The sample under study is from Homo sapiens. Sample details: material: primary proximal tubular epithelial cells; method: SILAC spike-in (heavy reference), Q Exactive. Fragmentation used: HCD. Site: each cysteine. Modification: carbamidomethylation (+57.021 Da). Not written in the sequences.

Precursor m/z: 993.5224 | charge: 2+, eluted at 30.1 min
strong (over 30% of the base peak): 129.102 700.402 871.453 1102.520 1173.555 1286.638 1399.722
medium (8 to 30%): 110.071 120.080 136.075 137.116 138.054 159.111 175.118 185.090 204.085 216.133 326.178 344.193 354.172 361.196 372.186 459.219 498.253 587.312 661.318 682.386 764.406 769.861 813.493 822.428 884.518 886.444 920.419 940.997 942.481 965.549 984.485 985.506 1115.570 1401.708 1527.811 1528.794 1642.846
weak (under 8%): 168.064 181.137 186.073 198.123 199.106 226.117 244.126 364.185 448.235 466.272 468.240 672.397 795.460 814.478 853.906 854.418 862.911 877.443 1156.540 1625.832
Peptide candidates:
#1 SKQDKILACAPLYHWR (confidence 0.99)
Molecular formula: C90H140N26O23S
Monoisotopic mass: 1985.0305 Da
Mass error: -0.1 ppm
Bonds covered: 13 of 15
Observed mass: 1985.030 Da
Fragment ions: 110.071 -> imm(H), 136.075 -> imm(Y), 175.118 -> y1+, 198.123 -> b2-H2O+, 199.106 -> b2-NH3+, 216.133 -> b2+, 244.126 -> int. DK, 326.178 -> b3-H2O+, 344.193 -> b3+, 361.196 -> y2+, 372.186 -> int. KQD, 459.219 -> b4+, 498.253 -> y3+, 587.312 -> b5+, 661.318 -> y4+, 672.397 -> a6+, 682.386 -> b6-H2O+, 700.402 -> b6+, 764.406 -> y12++, 795.460 -> b7-H2O+, 854.418 -> y6-NH3+, 871.453 -> y6+, 877.443 -> y14-NH3++, 884.518 -> b8+, 940.997 -> y15-H2O++, 942.481 -> y7+, 1102.520 -> y8+, 1115.570 -> b10+, 1156.540 -> y9-NH3+, 1173.555 -> y9+, 1286.638 -> y10+, 1399.722 -> y11+, 1527.811 -> y12+, 1625.832 -> b14+, 1642.846 -> y13+